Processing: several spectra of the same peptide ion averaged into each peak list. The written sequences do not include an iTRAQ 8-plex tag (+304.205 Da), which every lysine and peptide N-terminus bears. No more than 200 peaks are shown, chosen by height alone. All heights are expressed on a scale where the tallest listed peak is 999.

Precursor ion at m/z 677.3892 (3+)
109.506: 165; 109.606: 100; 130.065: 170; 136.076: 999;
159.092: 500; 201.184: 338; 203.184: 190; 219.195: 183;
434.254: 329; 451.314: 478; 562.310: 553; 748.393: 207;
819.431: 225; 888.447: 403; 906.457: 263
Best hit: EQWASYVLNAIK (0.99)
Mods: only the fixed ones; Elemental formula: C80[13C]14H148N22[15N]2O25; Calculated monoisotopic mass: 2029.1458 Da; Intensity explained: 78%; Bonds covered: 6 of 11; Taxon: Arabidopsis thaliana; Order not shown by the fragments: Y6-I11
What each peak is: 451.314: y1, 434.254: b1, 562.310: b2, 748.393: b3, 819.431: b4, 906.457: b5, 888.447: b5-H2O, 136.076: Y immonium, 159.092: W immonium

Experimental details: The sample analysed here came from Arabidopsis thaliana. Method used for fragmentation: HCD.